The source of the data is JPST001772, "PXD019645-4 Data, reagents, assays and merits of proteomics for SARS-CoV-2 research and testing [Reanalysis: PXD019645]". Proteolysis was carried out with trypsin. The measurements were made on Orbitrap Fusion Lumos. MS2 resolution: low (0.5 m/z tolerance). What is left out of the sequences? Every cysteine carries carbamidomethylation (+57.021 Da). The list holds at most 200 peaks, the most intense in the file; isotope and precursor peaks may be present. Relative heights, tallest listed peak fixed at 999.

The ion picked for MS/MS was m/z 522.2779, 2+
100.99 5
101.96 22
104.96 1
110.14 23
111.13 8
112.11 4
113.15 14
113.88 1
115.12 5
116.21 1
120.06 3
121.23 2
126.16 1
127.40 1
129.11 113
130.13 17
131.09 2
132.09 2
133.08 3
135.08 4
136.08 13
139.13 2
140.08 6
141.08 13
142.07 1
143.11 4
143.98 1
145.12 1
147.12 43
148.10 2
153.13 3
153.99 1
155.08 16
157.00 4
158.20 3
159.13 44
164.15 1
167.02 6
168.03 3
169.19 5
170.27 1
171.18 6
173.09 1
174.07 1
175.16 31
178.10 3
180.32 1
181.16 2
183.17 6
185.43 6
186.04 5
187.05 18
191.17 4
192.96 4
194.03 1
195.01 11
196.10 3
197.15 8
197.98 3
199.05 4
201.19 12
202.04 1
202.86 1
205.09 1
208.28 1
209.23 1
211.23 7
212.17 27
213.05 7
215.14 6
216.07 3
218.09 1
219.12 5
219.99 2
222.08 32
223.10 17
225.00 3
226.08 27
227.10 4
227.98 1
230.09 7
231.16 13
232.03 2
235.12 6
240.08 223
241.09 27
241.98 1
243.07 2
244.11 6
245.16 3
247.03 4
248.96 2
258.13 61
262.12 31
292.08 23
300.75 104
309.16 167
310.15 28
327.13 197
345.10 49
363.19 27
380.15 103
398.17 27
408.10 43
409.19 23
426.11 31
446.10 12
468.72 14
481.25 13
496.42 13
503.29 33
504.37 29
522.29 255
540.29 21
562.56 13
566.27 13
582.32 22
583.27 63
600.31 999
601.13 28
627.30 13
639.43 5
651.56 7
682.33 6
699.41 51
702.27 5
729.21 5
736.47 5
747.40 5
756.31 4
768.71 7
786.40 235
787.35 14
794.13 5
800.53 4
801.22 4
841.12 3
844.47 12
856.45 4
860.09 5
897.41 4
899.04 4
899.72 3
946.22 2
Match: EQSVPGALSR (99%)
PTMs: none | Theoretical neutral mass: 1042.5407 Da | Matched intensity: 57% | Bonds covered: 6 of 9 | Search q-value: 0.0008 | Precursor neutral mass: 1042.541 Da | Order not fixed by the main ion series: E1-Q2, G6-L8
What each peak is: y1 at 175.16, y2 at 262.12, y5 at 503.29, y6 at 600.31, y6(2+) at 300.75, y7 at 699.41, y8 at 786.40, b2 at 258.13, b3 at 345.10, y6-H2O at 582.32, y6-NH3 at 583.27, b2-H2O at 240.08, b3-H2O at 327.13, b4-H2O at 426.11, a1 at 101.96, y6+i at 601.13, y8+i at 787.35